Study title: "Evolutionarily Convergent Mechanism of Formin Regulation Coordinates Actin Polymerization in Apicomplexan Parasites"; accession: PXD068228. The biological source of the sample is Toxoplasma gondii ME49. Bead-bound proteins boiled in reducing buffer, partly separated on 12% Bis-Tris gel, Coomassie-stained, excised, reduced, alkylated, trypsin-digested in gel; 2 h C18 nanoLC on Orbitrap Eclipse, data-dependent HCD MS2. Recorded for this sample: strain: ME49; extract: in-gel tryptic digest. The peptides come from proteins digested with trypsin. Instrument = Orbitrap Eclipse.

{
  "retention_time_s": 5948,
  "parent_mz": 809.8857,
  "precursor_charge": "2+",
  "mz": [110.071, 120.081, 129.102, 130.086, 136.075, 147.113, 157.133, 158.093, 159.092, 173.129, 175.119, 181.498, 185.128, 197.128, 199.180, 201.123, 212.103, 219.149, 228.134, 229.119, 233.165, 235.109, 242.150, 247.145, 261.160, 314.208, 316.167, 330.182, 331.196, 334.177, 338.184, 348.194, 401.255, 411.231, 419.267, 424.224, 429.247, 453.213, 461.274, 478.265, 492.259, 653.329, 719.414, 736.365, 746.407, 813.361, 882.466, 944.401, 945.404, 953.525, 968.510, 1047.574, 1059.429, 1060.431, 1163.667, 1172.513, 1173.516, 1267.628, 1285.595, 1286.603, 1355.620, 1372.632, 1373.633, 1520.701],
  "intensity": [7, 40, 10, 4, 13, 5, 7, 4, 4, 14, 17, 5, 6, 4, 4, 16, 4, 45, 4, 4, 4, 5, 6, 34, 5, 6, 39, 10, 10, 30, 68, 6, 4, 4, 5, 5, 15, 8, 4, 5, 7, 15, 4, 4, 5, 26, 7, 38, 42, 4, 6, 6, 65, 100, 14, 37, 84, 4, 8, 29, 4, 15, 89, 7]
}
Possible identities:
  VFSLLDMC[Carbamidomethyl]SLDYR (confidence 0.99)
Elemental formula: C71H111N17O22S2
Calculated monoisotopic mass: 1617.7531 Da
Precursor error: +2.3 ppm
Share of listed intensity explained: 56%
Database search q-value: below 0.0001
Species: Toxoplasma gondii
Precursor neutral mass: 1617.757 Da
What each peak is: 120.081 = immonium F; 136.075 = immonium Y; 158.093 = y1-NH3; 173.129 = SL-CO internal; 175.119 = y1; 201.123 = SL internal; 219.149 = a2; 229.119 = LD internal; 235.109 = FS internal; 247.145 = b2; 314.208 = SLL internal; 316.167 = b3-H2O; 330.182 = FSL-H2O internal; 334.177 = b3; 338.184 = y2; 348.194 = FSL internal; 429.247 = b4-H2O; 453.213 = y3; 653.329 = y5; 813.361 = y6; 944.401 = y7; 945.404 = y7 iso1; 1059.429 = y8; 1172.513 = y9; 1285.595 = y10; 1372.632 = y11